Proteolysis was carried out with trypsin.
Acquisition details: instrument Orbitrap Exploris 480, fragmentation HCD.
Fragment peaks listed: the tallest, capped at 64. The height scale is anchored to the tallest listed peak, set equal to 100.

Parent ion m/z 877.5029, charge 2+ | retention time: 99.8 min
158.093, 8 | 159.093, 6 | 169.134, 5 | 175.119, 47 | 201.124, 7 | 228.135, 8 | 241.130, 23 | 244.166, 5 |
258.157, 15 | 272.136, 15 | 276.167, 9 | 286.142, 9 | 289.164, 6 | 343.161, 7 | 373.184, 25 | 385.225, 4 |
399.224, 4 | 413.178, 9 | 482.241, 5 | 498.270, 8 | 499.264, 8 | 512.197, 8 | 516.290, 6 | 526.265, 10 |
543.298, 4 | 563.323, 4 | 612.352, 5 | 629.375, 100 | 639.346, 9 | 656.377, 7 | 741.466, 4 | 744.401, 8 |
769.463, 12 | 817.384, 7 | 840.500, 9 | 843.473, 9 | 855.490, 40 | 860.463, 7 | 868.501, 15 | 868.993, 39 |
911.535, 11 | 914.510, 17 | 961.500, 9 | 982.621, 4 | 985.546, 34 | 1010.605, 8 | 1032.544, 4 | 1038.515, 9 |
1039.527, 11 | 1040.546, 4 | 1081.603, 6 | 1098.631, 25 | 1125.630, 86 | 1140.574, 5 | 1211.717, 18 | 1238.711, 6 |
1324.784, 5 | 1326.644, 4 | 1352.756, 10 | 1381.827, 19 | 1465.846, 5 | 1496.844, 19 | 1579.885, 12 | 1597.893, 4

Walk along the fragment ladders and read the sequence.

The 2+ precursor at m/z 877.5029 corresponds to a neutral mass of 1752.991 Da.

From the C-terminus, the y series, with water plus one proton (19.018) as its origin:
y1 175.119: +156.101 = R
y2 289.164: +114.045 = N
y4 516.290: +227.126 = a gap that fits A + R, or L/I + N, or Q + V (order open)
y5 629.375: +113.085 = L/I
y6 744.401: +115.026 = D
y7 843.473: +99.072 = V
y8 914.510: +71.037 = A
y9 985.546: +71.036 = A
y10 1098.631: +113.085 = L/I
y11 1211.717: +113.086 = L/I
y13 1381.827: +170.110 = a gap that fits A + V, or G + L/I (order open)
y14 1496.844: +115.017 = D
Gap from the last y ion to MH+: 257.15 = a gap that fits E + K, or R + T (order open)

Stepping through the b ions from the N-terminus, beginning from a proton (1.007):
b2 258.157: +257.150 = a gap that fits E + K, or R + T (order open)
b3 373.184: +115.027 = D
b(n) 656.377: +283.193 = a gap that this step does not resolve
b(n) 769.463: +113.086 = L/I
b(n) 840.500: +71.037 = A
b(n) 911.535: +71.035 = A
b(n) 1010.605: +99.070 = V
b(n) 1125.630: +115.025 = D
b(n) 1238.711: +113.081 = L/I
b(n) 1352.756: +114.045 = N
b(n) 1465.846: +113.090 = L/I
b(n) 1579.885: +114.039 = N
The last b ion falls 156.10 short of MH+ minus water, which corresponds to R

These steps get as far as <257.150>D<170.110>LLAAVDLNLNR, leaving the gaps open. L stands for leucine or isoleucine, which have the same mass.

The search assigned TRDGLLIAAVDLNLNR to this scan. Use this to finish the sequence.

Gap 257.150 -> TR (257.149)
Gap 170.110 -> GL (170.106)
Its calculated mass is 1752.985 Da, and the precursor gives 1752.991.

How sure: very strong, 99%
Peak labels: y5 (629.375); b11 (1125.630); y1 (175.119); parent-NH3²⁺ (868.993); y9 (985.546); y10 (1098.631); b3 (373.184); b2-NH3 (241.130); y13 (1381.827); y14 (1496.844); y11 (1211.717); y8 (914.510); parent-H2O²⁺ (868.501); b2 (258.157); y2-NH3 (272.136); b15 (1579.885); b7 (769.463); b9 (911.535); b13 (1352.756); b5-NH3 (526.265); b4-NH3 (413.178); b8 (840.500); int. DGL (286.142); b6-NH3 (639.346); y7 (843.473); b10 (1010.605); y1-NH3 (158.093); int. LN (228.135); y4-NH3 (499.264); y6 (744.401); b6 (656.377); int. DLN (343.161); y2 (289.164); y10-NH3 (1081.603); b12 (1238.711); y4 (516.290); y5-NH3 (612.352); b14 (1465.846); int. DGLL (399.224); y3-NH3 (385.225); b11²⁺ (563.323); a7 (741.466)